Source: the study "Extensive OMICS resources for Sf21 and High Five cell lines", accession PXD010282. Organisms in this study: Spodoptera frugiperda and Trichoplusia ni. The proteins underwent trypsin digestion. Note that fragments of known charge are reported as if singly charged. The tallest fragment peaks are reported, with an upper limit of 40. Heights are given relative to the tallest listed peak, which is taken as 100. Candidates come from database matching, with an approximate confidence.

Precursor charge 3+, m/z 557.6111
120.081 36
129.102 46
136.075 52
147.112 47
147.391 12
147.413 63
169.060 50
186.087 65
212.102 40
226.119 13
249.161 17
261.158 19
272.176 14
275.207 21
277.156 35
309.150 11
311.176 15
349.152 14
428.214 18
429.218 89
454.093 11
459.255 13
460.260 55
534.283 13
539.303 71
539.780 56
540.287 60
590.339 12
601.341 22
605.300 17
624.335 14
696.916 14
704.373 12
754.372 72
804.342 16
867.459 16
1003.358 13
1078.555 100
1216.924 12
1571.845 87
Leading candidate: GQYLMPNIGYGSN[Deamidated]KK
Match confidence: 95%
Mods: deamidation on N13
Elemental formula: C74H115N19O23S
Calculated mass: 1669.8134 Da
Explained intensity: 43%
Order not fixed by the main ion series: G1-Q2, P6-N7, G9-Y10, G11-N13
What each peak is: y1 at 147.112 | y2 at 275.207 | y5 at 534.283 | y7 at 754.372 | y8 at 867.459 | y10 at 1078.555 | y10^2 at 539.780 | y11^2 at 605.300 | b2 at 186.087 | b3 at 349.152 | y1-18 at 129.102 | y4-18 at 459.255 | b2-17 at 169.060 | immonium Y at 136.075